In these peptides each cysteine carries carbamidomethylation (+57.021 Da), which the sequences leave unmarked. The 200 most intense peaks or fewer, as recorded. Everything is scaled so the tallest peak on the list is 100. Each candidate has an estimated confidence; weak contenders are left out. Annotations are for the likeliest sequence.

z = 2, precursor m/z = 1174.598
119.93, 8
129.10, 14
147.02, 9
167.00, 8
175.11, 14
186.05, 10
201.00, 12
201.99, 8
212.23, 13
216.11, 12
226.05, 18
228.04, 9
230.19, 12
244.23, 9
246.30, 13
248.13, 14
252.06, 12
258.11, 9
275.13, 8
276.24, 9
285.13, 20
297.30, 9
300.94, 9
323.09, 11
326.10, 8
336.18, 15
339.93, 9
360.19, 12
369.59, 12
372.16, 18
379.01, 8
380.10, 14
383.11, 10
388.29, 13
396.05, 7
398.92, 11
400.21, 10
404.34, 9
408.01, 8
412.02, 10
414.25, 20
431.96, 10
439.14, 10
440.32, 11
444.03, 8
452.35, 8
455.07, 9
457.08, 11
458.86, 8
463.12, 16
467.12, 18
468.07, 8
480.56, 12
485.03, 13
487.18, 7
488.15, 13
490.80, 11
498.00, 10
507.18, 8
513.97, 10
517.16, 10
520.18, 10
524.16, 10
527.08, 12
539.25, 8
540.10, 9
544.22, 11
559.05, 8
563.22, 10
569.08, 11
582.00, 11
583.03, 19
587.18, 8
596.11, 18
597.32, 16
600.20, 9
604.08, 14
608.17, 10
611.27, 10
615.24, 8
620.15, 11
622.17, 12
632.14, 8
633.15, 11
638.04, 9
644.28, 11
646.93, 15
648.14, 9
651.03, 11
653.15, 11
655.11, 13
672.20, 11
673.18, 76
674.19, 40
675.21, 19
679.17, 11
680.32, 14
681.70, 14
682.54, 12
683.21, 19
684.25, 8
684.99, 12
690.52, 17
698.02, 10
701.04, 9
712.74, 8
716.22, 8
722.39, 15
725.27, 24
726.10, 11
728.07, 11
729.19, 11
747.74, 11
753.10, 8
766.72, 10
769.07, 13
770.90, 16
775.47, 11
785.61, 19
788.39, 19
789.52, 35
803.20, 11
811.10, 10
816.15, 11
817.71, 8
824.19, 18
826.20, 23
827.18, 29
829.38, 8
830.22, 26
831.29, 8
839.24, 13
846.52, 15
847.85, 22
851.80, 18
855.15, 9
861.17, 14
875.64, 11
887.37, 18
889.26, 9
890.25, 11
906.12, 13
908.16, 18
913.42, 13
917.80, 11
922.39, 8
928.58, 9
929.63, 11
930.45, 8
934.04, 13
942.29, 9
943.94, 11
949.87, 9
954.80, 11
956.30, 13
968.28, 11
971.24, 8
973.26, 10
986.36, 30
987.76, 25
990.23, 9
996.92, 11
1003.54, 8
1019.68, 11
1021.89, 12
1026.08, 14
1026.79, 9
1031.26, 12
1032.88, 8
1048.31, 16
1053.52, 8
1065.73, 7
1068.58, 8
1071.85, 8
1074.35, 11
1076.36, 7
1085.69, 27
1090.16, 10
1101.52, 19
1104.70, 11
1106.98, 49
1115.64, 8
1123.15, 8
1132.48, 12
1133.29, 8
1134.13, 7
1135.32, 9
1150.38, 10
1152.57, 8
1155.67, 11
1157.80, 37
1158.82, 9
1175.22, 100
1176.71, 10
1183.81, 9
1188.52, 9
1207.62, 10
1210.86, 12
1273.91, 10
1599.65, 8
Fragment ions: 147.02 y1 +K, 248.13 y2 +T, 463.12 y4 +SQ, 673.18 y6 +PI, 788.39 y7 +D, 887.37 y8 +V, 986.36 y9 +V, 1085.69 y10 +V, 216.11 b3 +GSA, 632.14 b7, 285.13 b4-H2O, 372.16 b5-H2O, 829.38 b9-H2O, 830.22 b9-NH3, 674.19 y6 13C, 831.29 b9-NH3 13C
Call: GSASSIETNSSIEVVVDPISQTK
Match confidence: almost certain
Competing matches: -
Elemental formula: C98H166N26O40
Monoisotopic mass: 2347.1755 Da
Organism: Drosophila melanogaster
Order not fixed by the main ion series: G1-A3, S4-E7, T8-E13, P18-I19, S20-Q21

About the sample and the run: Species listed for the study: Drosophila melanogaster and Homo sapiens. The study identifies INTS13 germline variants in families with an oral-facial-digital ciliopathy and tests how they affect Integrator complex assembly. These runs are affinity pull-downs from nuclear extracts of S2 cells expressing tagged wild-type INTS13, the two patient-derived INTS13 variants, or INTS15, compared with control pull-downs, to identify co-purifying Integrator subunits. Proteins were subjected to digestion with trypsin. Tandem mass spectra were obtained on Orbitrap Fusion. Fragment m/z values are accurate only to about 0.5.